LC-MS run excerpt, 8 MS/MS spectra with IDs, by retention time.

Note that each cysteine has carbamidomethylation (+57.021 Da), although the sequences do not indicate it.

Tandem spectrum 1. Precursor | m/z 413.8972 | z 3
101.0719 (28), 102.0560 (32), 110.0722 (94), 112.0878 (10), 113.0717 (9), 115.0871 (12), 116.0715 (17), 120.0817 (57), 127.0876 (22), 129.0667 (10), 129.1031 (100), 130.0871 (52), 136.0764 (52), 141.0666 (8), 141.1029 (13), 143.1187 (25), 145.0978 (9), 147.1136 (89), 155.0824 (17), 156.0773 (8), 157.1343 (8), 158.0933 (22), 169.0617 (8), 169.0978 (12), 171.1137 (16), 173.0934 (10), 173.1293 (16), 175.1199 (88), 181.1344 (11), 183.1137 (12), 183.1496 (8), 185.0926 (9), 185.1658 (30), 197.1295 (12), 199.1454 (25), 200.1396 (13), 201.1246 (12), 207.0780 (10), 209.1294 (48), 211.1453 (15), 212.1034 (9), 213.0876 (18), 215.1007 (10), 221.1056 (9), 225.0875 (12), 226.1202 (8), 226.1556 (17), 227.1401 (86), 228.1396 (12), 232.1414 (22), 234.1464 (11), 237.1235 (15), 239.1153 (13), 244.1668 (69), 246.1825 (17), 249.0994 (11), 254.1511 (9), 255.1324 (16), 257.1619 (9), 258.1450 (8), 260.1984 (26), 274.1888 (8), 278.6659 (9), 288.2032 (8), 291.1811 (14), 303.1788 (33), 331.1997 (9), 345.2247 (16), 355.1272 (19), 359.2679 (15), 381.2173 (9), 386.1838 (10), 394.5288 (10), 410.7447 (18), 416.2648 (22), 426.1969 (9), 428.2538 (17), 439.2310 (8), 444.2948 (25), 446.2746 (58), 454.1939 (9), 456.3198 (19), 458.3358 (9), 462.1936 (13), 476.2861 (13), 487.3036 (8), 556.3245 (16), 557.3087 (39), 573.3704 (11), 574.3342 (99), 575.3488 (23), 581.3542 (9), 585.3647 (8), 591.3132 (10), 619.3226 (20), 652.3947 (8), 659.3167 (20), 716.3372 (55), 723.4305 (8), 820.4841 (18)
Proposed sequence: GPQHPAAHGVLR
Probability correct: 95%
Runners-up: none
Modified residues: none
Bonds covered: 8 of 11
Neutral mass: 1238.670 Da
Fragment matches:
- 175.1199: y1
- 288.2032: y2
- 444.2948: y4
- 581.3542: y5
- 291.1811: y5(2+)
- 652.3947: y6
- 723.4305: y7
- 820.4841: y8
- 410.7447: y8(2+)
- 155.0824: b2
- 158.0933: y1-NH3
- 127.0876: a2
- 101.0719: imm(Q)
- 110.0722: imm(H)
- 112.0878: imm(R-NH3)

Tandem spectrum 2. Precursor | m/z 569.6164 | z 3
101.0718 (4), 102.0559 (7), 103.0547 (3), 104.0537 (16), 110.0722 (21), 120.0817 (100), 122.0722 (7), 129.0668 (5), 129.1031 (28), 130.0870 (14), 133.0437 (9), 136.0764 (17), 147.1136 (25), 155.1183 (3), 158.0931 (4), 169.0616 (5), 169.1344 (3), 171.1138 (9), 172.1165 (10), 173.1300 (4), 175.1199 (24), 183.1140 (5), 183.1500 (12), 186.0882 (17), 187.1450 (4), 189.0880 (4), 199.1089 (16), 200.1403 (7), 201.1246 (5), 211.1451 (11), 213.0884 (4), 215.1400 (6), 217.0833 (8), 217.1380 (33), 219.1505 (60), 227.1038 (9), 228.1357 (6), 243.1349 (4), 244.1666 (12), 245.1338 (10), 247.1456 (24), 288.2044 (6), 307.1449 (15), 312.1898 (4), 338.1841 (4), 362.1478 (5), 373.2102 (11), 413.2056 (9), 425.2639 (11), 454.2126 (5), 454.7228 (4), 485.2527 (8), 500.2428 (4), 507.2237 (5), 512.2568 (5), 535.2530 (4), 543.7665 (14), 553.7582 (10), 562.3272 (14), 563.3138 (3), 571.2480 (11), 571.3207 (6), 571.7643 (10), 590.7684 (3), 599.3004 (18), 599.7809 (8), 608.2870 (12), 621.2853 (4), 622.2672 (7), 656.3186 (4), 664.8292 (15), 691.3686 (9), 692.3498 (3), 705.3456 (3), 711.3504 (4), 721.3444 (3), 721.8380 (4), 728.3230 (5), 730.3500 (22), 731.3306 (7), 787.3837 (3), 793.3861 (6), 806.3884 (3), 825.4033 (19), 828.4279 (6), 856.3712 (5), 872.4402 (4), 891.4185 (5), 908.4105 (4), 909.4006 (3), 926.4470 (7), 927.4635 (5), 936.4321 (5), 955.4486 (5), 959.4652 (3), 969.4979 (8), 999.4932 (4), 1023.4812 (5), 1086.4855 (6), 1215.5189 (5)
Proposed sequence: FVMLESGNHEHHLR at M+1
Probability correct: 99%
Runners-up: none
Modified residues: none
Bonds covered: 11 of 13
Neutral mass: 1705.827 Da (M+1 peak)
Fragment matches:
- 175.1199: y1
- 288.2044: y2
- 425.2639: y3
- 562.3272: y4
- 691.3686: y5
- 828.4279: y6
- 999.4932: y8
- 543.7665: y9(2+)
- 608.2870: y10(2+)
- 664.8292: y11(2+)
- 730.3500: y12(2+)
- 247.1456: b2
- 158.0931: y1-NH3
- 535.2530: y9-NH3(2+)
- 656.3186: y11-NH3(2+)
- 721.3444: y12-H2O(2+)
- 721.8380: y12-NH3(2+)
- 219.1505: a2
- 102.0559: imm(E)
- 104.0537: imm(M)
- 110.0722: imm(H)
- 120.0817: imm(F)

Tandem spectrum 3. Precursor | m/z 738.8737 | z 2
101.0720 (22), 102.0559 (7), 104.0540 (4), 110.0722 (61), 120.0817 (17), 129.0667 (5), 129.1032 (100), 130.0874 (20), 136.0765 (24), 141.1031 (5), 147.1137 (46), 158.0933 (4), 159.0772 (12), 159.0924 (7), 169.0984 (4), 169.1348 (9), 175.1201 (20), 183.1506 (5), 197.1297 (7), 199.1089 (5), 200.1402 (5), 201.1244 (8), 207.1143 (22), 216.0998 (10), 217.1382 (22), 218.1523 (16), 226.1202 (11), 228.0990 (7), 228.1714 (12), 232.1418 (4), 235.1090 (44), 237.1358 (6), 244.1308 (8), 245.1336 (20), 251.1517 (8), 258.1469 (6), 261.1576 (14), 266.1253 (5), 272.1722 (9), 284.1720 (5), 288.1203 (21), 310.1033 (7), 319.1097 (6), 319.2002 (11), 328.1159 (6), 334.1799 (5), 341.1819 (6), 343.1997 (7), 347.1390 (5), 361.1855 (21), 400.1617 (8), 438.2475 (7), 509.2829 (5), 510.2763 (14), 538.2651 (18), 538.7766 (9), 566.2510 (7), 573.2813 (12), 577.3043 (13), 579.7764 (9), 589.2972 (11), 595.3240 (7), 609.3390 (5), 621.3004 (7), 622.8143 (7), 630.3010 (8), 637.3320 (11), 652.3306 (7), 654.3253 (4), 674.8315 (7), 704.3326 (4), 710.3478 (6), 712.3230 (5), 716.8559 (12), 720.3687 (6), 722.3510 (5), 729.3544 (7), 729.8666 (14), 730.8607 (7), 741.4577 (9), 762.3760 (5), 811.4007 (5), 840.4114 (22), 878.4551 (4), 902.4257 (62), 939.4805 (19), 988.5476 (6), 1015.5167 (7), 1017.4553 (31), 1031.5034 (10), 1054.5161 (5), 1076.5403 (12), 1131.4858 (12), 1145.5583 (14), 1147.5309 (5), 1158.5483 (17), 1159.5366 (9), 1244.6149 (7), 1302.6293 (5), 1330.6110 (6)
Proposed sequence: TGELHVSTPVDTAK with a sodium ion in place of a proton (+21.982 Da); the site is not settled
Probability correct: 90%
Runners-up: none
Neutral mass: 1475.733 Da
Fragment matches:
- 147.1137: y1
- 218.1523: y2
- 319.2002: y3
- 652.3306: y6
- 840.4114: y8
- 939.4805: y9
- 1076.5403: y10
- 538.7766: y10(2+)
- 159.0772: b2
- 288.1203: b3
- 538.2651: b5
- 637.3320: b6
- 1158.5483: b11
- 579.7764: b11(2+)
- 630.3010: b12(2+)
- 129.1032: y1-H2O
- 130.0874: y1-NH3
- 200.1402: y2-H2O
- 201.1244: y2-NH3
- 621.3004: b12-H2O(2+)
- 609.3390: a6
- 729.8666: precursor-H2O(2+)
- 310.1033: int(D(+21.98)TA)
- 102.0559: imm(E)
- 110.0722: imm(H)

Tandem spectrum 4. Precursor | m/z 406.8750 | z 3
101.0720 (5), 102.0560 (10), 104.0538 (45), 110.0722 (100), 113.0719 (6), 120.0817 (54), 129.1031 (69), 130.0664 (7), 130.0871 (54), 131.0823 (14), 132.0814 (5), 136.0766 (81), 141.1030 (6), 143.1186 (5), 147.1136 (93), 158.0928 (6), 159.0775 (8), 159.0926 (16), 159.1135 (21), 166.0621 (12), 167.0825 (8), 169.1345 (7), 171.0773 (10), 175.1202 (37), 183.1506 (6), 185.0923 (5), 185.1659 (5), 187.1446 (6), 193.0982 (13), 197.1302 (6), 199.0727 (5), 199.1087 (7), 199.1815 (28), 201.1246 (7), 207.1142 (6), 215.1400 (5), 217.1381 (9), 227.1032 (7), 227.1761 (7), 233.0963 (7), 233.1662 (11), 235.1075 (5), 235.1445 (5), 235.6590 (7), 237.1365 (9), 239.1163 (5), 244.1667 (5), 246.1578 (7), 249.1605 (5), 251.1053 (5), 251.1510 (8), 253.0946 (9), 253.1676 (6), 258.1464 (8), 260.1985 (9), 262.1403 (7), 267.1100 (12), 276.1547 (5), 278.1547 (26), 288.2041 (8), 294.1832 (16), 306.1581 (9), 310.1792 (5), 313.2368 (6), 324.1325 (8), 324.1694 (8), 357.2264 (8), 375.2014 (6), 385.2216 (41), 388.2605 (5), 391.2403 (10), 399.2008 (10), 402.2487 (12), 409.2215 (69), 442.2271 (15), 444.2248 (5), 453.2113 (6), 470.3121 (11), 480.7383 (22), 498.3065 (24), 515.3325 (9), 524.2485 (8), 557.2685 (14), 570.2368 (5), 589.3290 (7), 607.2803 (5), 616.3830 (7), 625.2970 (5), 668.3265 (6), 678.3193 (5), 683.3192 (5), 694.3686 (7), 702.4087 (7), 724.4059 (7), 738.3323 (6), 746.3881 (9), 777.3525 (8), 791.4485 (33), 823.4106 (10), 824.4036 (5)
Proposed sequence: ASVHEATMLMK at M+1
Probability correct: 99%
Runners-up: none
Modified residues: none
Bonds covered: 7 of 10
Neutral mass: 1217.603 Da (M+1 peak)
Fragment matches:
- 147.1136: y1
- 278.1547: y2
- 391.2403: y3
- 694.3686: y6
- 823.4106: y7
- 480.7383: y8(2+)
- 159.0775: b2
- 258.1464: b3
- 524.2485: b5
- 129.1031: y1-H2O
- 130.0871: y1-NH3
- 678.3193: b7-H2O
- 131.0823: a2
- 306.1581: int(SVH-H2O)
- 324.1694: int(SVH)
- 453.2113: int(SVHE)
- 102.0560: imm(E)
- 104.0538: imm(M)
- 110.0722: imm(H)

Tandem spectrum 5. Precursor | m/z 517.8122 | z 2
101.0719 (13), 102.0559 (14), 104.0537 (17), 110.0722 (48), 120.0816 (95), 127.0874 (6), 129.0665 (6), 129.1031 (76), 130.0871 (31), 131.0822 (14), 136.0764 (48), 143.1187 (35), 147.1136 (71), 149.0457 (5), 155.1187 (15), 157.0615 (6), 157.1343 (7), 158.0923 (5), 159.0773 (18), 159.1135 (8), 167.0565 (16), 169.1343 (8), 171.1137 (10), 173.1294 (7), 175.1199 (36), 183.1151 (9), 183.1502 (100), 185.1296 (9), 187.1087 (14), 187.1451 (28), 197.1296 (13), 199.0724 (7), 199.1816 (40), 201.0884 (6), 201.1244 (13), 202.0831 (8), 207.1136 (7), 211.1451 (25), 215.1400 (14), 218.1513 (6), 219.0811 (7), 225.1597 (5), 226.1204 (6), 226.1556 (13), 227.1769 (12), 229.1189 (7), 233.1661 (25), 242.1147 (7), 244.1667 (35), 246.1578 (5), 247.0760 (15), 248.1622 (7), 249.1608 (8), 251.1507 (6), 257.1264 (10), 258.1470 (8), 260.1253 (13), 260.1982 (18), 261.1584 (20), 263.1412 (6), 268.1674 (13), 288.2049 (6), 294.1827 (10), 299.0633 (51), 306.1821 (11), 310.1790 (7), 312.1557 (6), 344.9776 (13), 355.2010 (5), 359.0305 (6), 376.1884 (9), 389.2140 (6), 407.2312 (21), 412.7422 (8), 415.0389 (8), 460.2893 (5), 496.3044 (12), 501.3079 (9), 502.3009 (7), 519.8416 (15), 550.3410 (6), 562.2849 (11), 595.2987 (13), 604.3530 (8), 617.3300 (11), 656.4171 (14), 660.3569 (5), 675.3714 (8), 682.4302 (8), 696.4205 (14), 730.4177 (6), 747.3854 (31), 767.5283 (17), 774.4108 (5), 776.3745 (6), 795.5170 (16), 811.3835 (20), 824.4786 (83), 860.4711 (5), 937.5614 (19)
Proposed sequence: PIGATVHLAR
Probability correct: 99%
Runners-up: none
Modified residues: none
Bonds covered: 7 of 9
Neutral mass: 1033.610 Da
Fragment matches:
- 175.1199: y1
- 246.1578: y2
- 496.3044: y4
- 696.4205: y6
- 824.4786: y8
- 412.7422: y8(2+)
- 937.5614: y9
- 211.1451: b2
- 268.1674: b3
- 158.0923: y1-NH3
- 183.1502: a2
- 110.0722: imm(H)

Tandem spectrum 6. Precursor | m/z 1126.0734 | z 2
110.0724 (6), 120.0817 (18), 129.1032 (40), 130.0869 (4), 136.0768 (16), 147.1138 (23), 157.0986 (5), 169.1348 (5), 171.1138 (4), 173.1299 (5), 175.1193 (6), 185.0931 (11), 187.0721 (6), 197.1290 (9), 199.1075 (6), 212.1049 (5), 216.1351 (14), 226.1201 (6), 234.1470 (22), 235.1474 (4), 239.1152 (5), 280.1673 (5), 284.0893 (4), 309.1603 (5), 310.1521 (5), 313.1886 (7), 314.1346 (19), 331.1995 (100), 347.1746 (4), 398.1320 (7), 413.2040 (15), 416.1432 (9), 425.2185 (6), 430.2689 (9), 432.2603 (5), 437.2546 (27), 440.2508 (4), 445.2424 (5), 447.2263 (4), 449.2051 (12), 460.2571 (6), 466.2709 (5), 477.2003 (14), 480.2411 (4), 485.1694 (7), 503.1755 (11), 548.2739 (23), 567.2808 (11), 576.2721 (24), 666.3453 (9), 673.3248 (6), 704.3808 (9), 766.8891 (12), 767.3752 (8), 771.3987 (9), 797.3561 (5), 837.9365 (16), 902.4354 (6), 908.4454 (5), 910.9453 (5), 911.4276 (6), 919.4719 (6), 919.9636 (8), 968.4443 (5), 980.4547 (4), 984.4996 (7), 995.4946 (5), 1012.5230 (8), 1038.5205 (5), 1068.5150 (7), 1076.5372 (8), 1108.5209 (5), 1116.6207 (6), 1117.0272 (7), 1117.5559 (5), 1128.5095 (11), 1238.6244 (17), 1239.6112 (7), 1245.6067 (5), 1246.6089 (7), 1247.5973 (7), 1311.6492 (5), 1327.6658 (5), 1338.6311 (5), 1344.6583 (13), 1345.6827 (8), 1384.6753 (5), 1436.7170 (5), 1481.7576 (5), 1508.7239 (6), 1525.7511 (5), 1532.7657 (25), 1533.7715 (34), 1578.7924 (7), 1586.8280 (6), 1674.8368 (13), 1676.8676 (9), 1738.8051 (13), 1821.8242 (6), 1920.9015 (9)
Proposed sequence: VPTDYPPNKPWTYNFVPSK at M+1
Probability correct: 98%
Runners-up: none
Modified residues: none
Bonds covered: 9 of 18
Neutral mass: 2250.132 Da (M+1 peak)
Fragment matches:
- 147.1138: y1
- 234.1470: y2
- 331.1995: y3
- 430.2689: y4
- 1238.6244: y10
- 837.9365: y14(2+)
- 919.4719: y15(2+)
- 197.1290: b2
- 413.2040: b4
- 576.2721: b5
- 673.3248: b6
- 1012.5230: b9
- 910.9453: b15(2+)
- 129.1032: y1-H2O
- 130.0869: y1-NH3
- 216.1351: y2-H2O
- 313.1886: y3-H2O
- 280.1673: b3-H2O
- 995.4946: b9-NH3
- 902.4354: b15-NH3(2+)
- 169.1348: a2
- 548.2739: a5
- 309.1603: int(PPN)
- 314.1346: int(PTD)
- 437.2546: int(PPNK)
- 477.2003: int(PTDY)
- 120.0817: imm(F)
- 136.0768: imm(Y)

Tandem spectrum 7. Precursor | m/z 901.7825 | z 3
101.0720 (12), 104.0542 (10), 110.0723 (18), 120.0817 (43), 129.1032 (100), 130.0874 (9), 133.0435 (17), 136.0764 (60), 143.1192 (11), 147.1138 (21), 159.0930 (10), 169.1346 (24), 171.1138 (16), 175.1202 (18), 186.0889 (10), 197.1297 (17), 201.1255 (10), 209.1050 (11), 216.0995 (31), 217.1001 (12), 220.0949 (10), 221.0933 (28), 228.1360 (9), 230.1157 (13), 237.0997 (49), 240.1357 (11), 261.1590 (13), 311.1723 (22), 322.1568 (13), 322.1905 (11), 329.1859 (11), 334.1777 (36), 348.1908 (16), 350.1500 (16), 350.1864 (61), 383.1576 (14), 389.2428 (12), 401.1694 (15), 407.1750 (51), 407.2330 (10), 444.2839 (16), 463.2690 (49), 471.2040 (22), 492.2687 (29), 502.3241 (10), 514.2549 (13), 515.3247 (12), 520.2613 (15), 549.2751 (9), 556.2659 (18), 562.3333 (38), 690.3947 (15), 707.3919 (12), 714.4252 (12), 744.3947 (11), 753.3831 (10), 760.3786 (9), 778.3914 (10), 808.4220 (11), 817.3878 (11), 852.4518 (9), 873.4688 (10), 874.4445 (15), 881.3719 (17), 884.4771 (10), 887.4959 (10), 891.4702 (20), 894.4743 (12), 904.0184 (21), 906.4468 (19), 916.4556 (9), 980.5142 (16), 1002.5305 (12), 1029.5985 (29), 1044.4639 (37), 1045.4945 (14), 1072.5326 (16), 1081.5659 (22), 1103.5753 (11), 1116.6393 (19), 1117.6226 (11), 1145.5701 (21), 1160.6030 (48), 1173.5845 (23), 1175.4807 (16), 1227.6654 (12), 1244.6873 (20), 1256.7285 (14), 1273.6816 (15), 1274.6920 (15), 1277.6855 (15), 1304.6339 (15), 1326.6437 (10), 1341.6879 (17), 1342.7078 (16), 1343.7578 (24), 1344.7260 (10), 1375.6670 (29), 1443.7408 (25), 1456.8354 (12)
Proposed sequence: LGTNYTQIPVNCPVTGAVFNPHM(+15.99)R at M+1
Probability correct: 90%
Runners-up: none
Modified residues: oxidation on M23
Bonds covered: 12 of 23
Neutral mass: 2702.326 Da (M+1 peak)
Fragment matches:
- 175.1202: y1
- 322.1568: y2
- 230.1157: y3(2+)
- 556.2659: y4
- 817.3878: y6
- 916.4556: y7
- 1145.5701: y10
- 1341.6879: y12
- 906.4468: y16(2+)
- 171.1138: b2
- 549.2751: b5
- 778.3914: b7
- 891.4702: b8
- 753.3831: y6-CH4SO
- 852.4518: y7-CH4SO
- 980.5142: y9-CH4SO
- 514.2549: y9-NH3(2+)
- 1081.5659: y10-CH4SO
- 1277.6855: y12-CH4SO
- 760.3786: b7-H2O
- 873.4688: b8-H2O
- 874.4445: b8-NH3
- 143.1192: a2
- 101.0720: imm(Q)
- 104.0542: imm(M)
- 110.0723: imm(H)
- 120.0817: imm(F)
- 133.0435: imm(C(cam))
- 136.0764: imm(Y)

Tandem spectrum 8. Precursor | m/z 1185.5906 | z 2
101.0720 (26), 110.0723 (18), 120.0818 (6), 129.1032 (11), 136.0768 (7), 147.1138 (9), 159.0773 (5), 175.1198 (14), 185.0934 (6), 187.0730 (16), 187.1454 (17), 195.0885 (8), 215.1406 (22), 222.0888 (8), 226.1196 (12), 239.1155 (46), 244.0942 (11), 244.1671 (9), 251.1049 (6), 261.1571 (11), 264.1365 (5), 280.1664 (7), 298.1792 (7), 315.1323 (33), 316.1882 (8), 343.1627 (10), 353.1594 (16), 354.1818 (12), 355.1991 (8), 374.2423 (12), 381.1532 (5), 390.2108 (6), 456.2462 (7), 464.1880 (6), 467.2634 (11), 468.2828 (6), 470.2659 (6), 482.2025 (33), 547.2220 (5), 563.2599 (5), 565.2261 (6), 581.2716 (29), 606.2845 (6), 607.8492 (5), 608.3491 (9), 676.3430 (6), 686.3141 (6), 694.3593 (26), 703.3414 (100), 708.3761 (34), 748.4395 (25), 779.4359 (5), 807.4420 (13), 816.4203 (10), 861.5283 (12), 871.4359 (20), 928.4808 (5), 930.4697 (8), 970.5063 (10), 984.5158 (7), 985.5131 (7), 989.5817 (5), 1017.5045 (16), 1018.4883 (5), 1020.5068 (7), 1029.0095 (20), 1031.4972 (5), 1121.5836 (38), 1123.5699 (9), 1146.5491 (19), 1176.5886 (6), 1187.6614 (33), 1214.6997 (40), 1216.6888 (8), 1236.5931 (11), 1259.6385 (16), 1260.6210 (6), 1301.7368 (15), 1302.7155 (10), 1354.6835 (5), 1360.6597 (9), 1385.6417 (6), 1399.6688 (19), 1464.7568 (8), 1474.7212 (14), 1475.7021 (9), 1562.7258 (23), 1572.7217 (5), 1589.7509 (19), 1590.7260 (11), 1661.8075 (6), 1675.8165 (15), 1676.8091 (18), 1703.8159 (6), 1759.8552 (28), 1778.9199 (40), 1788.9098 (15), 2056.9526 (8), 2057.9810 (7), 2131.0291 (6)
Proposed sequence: THNEVLLYYDHIYPFTTSR at M+1
Probability correct: 99%
Runners-up: none
Modified residues: none
Bonds covered: 13 of 18
Neutral mass: 2369.167 Da (M+1 peak)
Fragment matches:
- 175.1198: y1
- 708.3761: y6
- 871.4359: y7
- 984.5158: y8
- 1121.5836: y9
- 1236.5931: y10
- 1399.6688: y11
- 1562.7258: y12
- 1675.8165: y13
- 1788.9098: y14
- 239.1155: b2
- 353.1594: b3
- 482.2025: b4
- 581.2716: b5
- 694.3593: b6
- 807.4420: b7
- 970.5063: b8
- 1385.6417: b11
- 1661.8075: b13
- 464.1880: b4-H2O
- 563.2599: b5-H2O
- 676.3430: b6-H2O
- 1176.5886: precursor-NH3(2+)
- 343.1627: int(NEV)
- 381.1532: int(HNE)
- 456.2462: int(NEVL)
- 110.0723: imm(H)
- 120.0818: imm(F)
- 136.0768: imm(Y)
- 985.5131: y8 isotope
- 1676.8091: y13 isotope

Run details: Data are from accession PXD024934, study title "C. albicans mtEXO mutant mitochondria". organism=Candida albicans. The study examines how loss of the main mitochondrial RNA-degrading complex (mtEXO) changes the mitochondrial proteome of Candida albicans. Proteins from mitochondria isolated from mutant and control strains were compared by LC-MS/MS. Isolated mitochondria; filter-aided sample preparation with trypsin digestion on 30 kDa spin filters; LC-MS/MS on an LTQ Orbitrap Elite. Sample details: material: isolated mitochondria; extract: FASP trypsin digest. The sample was digested using trypsin. For these measurements the instrument was LTQ Orbitrap Elite and fragmentation was done by HCD.